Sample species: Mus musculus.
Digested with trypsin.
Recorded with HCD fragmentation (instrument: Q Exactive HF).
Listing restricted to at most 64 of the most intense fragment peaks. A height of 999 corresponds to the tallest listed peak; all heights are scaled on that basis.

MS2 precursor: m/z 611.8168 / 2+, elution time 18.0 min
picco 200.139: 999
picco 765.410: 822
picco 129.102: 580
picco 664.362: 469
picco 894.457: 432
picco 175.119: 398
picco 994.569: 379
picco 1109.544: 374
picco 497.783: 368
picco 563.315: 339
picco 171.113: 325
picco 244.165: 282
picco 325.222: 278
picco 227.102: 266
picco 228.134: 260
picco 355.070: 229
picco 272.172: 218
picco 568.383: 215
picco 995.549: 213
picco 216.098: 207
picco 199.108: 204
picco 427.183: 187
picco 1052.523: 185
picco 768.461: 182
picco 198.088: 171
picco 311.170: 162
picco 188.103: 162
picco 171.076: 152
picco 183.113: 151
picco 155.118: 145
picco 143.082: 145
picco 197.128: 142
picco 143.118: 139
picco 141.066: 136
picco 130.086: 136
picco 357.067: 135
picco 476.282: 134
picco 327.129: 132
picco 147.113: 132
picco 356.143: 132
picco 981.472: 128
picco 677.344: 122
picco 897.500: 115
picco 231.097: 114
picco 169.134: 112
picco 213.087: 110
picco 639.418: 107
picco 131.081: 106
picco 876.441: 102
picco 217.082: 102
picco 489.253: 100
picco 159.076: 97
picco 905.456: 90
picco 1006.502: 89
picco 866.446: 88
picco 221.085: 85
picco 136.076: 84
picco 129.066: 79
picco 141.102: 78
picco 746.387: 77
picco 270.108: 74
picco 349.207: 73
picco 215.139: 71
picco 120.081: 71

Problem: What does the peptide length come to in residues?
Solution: The peptide is 12 residues long.

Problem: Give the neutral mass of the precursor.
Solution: Multiplying (m/z − 1.00728) by 2 gives a neutral mass of 1221.619 Da.

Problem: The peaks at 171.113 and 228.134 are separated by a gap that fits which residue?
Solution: Gap of 57.021 observed, consistent with residue mass 57.021 for glycine (G).

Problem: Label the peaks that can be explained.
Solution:
- 131.08: internal GT-CO
- 141.07: internal GT-H2O
- 143.12: a(2)
- 159.08: internal GT
- 171.11: b(2)
- 175.12: y(1)
- 197.13: internal TL-H2O
- 198.09: internal GGT-H2O
- 200.14: a(3)
- 213.09: internal TE-H2O
- 215.14: internal TL
- 216.10: internal GGT
- 228.13: b(3)
- 231.10: internal TE
- 311.17: b(4)-H2O
- 476.28: y(4)
- 489.25: y(9)-H2O++
- 563.32: y(5)
- 664.36: y(6)
- 765.41: y(7)
- 876.44: y(8)-H2O
- 894.46: y(8)
- 1052.52: y(10)
- 1109.54: y(11)

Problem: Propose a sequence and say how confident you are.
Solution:
1. LGGTETTSSTLR (confident)

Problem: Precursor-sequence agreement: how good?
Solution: A theoretical m/z of 611.8173 puts the error at -0.9 ppm.

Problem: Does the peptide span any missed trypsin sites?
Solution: Missed sites: 0.